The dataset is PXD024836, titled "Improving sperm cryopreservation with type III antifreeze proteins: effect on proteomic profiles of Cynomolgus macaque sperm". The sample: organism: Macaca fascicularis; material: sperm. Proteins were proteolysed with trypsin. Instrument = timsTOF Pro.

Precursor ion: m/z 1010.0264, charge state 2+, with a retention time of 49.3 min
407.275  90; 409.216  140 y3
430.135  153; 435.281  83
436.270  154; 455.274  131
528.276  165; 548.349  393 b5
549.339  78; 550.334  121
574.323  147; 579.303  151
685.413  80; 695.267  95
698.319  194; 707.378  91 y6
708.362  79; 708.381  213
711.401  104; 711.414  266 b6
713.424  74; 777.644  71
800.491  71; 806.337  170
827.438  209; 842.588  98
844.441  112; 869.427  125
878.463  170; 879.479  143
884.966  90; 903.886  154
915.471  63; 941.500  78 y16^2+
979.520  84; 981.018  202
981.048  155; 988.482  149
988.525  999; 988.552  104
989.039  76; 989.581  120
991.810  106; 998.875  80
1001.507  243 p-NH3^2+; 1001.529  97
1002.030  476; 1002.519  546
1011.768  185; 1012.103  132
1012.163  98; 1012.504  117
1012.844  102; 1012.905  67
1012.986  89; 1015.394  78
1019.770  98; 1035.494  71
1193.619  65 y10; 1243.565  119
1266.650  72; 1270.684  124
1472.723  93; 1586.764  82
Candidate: HALIIYDDLSK(carb)QAVAYR
Match confidence: tentative
Also possible: nothing close